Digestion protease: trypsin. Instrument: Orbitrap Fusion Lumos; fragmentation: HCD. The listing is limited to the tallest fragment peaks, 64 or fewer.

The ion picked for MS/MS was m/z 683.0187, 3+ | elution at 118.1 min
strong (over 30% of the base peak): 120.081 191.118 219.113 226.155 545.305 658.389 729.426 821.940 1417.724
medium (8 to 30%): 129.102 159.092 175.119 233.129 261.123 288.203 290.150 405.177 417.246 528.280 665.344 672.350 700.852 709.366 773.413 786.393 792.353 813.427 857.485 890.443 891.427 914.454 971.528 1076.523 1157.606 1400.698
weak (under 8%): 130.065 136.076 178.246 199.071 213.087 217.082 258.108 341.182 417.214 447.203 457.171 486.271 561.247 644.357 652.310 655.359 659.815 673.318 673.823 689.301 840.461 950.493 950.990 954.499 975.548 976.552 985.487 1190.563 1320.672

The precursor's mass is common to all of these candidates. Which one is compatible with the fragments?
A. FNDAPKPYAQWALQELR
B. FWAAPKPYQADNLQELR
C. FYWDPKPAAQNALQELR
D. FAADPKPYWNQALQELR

D, peptide FAADPKPYWNQALQELR. Matching b and y ions: 9 for A, 7 for B, 11 for C and 23 for D.

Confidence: firm
Annotated peaks:
  175.119 y1
  288.203 y2
  417.246 y3
  545.305 y4
  658.389 y5
  729.426 y6
  857.485 y7
  971.528 y8
  486.271 y8++
  1157.606 y9
  1320.672 y10
  1417.724 y11
  709.366 y11++
  773.413 y12++
  821.940 y13++
  950.493 y16++
  219.113 b2
  290.150 b3
  405.177 b4
  890.443 b8
  1076.523 b9
  1190.563 b10
  659.815 b11++
  528.280 y4-NH3
  840.461 y7-NH3
  954.499 y8-NH3
  1400.698 y11-NH3
  700.852 y11-NH3++
  813.427 y13-NH3++
  191.118 a2
  213.087 int. DP
  226.155 int. PK
  233.129 int. PY-CO
  258.108 int. QE
  261.123 int. PY
  341.182 int. DPK
  447.203 int. PYW
  561.247 int. PYWN
  672.350 int. PKPYW
  689.301 int. PYWNQ
  786.393 int. PKPYWN
  120.081 F immonium
  136.076 Y immonium
  159.092 W immonium
  950.990 y16++ M+1